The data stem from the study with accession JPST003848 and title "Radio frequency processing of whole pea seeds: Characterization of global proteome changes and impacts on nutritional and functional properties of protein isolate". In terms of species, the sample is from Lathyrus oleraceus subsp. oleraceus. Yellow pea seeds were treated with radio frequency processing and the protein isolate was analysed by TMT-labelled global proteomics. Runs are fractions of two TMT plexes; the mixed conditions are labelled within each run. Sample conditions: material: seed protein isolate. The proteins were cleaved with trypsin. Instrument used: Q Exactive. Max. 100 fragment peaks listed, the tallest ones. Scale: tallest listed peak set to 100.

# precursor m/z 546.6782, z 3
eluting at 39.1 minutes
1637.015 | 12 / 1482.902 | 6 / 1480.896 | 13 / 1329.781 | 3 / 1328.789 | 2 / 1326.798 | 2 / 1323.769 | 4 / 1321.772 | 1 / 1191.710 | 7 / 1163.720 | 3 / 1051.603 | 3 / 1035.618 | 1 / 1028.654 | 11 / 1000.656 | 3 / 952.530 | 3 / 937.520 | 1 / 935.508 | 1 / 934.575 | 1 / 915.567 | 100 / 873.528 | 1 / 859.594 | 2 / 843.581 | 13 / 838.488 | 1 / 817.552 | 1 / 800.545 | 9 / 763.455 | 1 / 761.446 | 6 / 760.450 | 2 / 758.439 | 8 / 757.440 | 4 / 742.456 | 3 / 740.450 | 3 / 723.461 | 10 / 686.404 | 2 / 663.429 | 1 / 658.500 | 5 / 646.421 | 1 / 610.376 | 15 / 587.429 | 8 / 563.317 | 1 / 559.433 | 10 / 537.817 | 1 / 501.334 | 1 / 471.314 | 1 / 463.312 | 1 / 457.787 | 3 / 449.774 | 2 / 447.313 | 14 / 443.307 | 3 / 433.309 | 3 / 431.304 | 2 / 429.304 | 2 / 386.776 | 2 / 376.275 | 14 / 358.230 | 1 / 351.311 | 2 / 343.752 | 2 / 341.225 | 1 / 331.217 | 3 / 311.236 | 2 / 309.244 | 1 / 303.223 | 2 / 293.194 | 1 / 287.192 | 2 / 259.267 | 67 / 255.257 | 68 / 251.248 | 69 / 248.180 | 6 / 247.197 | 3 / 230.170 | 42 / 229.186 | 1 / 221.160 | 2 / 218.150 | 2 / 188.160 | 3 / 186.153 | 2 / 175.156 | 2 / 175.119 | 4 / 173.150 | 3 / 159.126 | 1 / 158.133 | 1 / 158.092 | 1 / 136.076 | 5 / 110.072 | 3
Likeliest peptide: [TMT6plex]-K[TMT6plex]VNDIYAK[TMT6plex]
Chance of being right: 99%
Molecular formula: C67[13C]12H131N14[15N]3O19
Calculated monoisotopic mass: 1637.0121 Da
Precursor mass error: +0.4 ppm
Bonds covered: 7 of 7
Source protein: Uncharacterized protein (KIW84_054967, A0A9D5AJ66)
Protein positions: 149-156
Organism: Pisum sativum
Neutral mass: 1637.013 Da
Order taken from the database: none
Assigned peaks:
* 915.567 = b4
* 230.170 = tag ion
* 610.376 = y3
* 447.313 = y2
* 376.275 = y1
* 1028.654 = b5
* 559.433 = a1
* 723.461 = y4
* 800.545 = b3
* 587.429 = b1
* 1191.710 = b6
* 658.500 = a2
* 136.076 = immonium Y
* 1051.603 = y7
* 1163.720 = a6
* 952.530 = y6
* 1000.656 = a5
* 449.774 = b4-NH3^2
* 429.304 = y2-H2O
* 343.752 = b2^2
* 838.488 = y5
* 935.508 = y6-NH3